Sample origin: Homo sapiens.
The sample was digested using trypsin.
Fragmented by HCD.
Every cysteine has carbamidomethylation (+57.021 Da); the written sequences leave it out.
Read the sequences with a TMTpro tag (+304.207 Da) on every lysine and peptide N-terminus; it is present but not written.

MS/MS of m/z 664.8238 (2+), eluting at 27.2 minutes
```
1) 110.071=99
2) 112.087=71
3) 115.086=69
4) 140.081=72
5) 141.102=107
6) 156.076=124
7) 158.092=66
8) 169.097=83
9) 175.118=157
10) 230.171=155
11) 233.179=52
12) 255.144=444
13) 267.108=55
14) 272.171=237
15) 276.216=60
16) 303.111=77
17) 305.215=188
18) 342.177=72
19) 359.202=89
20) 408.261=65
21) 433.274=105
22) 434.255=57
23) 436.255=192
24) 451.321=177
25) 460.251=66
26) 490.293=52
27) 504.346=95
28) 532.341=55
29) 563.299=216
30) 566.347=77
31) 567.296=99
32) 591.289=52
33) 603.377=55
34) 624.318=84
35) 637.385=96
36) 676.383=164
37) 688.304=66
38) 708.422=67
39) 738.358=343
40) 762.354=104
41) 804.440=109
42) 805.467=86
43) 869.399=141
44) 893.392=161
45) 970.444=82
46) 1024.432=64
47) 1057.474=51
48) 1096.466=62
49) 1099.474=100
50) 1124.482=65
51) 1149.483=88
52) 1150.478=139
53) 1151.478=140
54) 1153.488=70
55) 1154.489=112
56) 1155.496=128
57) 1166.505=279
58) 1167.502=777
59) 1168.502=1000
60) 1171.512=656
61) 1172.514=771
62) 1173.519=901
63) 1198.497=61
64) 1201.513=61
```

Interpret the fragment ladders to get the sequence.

The precursor ion (m/z 664.8238, charge 2+) has a neutral mass of 1327.633 Da.

The y ions, taken from the C-terminus, build up from water plus a proton (19.018):
y1 175.118: +156.100 = R
y2 272.171: +97.053 = P
y3 359.202: +87.031 = S
y4 460.251: +101.049 = T
y5 591.289: +131.038 = M
y7 762.354: +171.065 = tentatively G + N, order unknown
y8 893.392: +131.038 = M
From the final y ion to the full peptide (MH+): 435.25 = M with the terminal +304.21

b series, read from the N-terminus, starting from a proton (1.007):
b1 436.255: +435.248 = M with the terminal +304.21
b2 567.296: +131.041 = M
b3 624.318: +57.022 = G
b4 738.358: +114.040 = N
b5 869.399: +131.041 = M
b6 970.444: +101.045 = T
b7 1057.474: +87.030 = S
Last b ion to MH+ minus water: 253.16 = tentatively P + R, order unknown

The matched sequence, MMGNMTSPR, has a theoretical mass of 1327.637 Da.

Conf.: 0.99
Annotated peaks: 112.087 is immonium R-NH3; 158.092 is y1-NH3; 175.118 is y1; 255.144 is y2-NH3; 272.171 is y2; 303.111 is internal-MGN; 305.215 is cleaved tag; 342.177 is y3-NH3; 359.202 is y3; 408.261 is a1; 436.255 is b1; 460.251 is y4; 567.296 is b2; 591.289 is y5; 624.318 is b3; 688.304 is y6-NH3; 738.358 is b4; 762.354 is y7; 869.399 is b5; 893.392 is y8; 970.444 is b6; 1057.474 is b7